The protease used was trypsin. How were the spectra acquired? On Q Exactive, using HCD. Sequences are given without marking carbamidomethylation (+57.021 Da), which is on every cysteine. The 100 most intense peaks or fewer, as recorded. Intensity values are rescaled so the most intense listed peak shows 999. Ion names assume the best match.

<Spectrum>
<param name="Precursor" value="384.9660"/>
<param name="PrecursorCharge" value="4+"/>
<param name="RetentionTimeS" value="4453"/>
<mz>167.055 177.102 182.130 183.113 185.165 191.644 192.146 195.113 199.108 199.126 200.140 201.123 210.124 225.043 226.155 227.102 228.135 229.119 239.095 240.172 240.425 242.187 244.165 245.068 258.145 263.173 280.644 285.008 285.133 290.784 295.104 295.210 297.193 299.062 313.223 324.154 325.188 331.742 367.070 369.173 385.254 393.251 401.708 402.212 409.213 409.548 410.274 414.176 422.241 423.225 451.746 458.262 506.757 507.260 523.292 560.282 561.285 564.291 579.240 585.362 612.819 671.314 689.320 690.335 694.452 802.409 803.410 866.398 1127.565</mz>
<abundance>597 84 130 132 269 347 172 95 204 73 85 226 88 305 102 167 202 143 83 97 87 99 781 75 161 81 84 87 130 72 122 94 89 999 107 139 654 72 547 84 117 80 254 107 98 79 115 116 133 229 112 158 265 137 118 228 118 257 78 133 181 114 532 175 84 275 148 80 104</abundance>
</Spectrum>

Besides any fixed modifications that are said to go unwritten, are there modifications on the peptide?
None.

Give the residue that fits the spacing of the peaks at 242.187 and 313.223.
Observed difference: 71.036. Matching residue: alanine (A). Residue mass: 71.037.

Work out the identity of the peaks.
ion	m/z
y3 +FEK	423.225
y4 +H	560.282
y4++	280.644
y5 +E	689.320
y6 +I	802.409
y6++	401.708
y9 +PEV	1127.565
y9++	564.291
y10++ +P	612.819
b2 +IK	242.187
b3 +A	313.223
b4 +P	410.274
y2-H2O	258.145
y5-H2O	671.314
y8-H2O++	506.757
b3-H2O	295.210
b4-NH3	393.251
internal-KAP	297.193
internal-PPE	324.154
internal-EHF	414.176
y6++ isotope	402.212
y8-H2O++ isotope	507.260
y4 isotope	561.285
y6 isotope	803.410

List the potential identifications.
IKAPPEVIEHFEK
Est. probability: 0.99

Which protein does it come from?
Thioredoxin reductase (trxB, O66790), residues 188 to 200.

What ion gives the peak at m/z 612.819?
Peak at m/z 612.819, assigned y10++: the last 10 residues (PPEVIEHFEK), charge 2+.